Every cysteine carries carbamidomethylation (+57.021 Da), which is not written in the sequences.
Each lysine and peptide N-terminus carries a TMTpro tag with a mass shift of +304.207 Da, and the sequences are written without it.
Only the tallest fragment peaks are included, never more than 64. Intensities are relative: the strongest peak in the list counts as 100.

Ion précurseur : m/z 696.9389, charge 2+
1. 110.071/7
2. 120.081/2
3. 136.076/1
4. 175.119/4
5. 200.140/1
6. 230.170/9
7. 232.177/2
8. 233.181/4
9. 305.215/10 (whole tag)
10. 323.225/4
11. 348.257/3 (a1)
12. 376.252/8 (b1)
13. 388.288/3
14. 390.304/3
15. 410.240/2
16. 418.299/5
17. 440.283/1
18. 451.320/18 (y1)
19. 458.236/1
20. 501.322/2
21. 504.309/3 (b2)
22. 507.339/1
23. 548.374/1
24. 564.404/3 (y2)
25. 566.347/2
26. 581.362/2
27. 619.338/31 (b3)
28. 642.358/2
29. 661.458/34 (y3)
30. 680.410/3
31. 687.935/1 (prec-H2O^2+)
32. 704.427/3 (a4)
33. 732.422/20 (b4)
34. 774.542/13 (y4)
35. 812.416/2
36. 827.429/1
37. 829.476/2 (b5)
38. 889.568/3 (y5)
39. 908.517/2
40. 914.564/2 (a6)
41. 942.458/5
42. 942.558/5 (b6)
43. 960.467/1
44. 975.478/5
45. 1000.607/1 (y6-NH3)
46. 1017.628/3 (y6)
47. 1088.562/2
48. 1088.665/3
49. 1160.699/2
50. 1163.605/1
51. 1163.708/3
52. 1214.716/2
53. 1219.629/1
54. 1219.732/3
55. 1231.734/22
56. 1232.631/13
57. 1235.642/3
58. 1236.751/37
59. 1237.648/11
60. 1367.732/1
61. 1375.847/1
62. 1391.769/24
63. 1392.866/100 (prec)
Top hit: AQDLPLK [99%]
PTMs: only the fixed ones | Formula: C51[13C]14H111N11[15N]4O17 | Calculated monoisotopic mass: 1391.8633 Da | Intensity explained: 56% | Bond coverage: 6 of 6 | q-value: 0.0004 | From protein: Extended synaptotagmin-1 (Esyt1, Q9Z1X1) | Measured neutral mass: 1391.863 Da | Stretches of unproven order: none

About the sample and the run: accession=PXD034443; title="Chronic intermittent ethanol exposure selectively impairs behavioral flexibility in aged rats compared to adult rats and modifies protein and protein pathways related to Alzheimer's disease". The material is from Rattus norvegicus. Experimental condition: material: hippocampus; time: young adult (8 weeks old at start); tmt mix: ethanol gavage and water gavage rats; fraction: 4. Digestion enzyme: trypsin. Mass spectrometer: Q Exactive HF.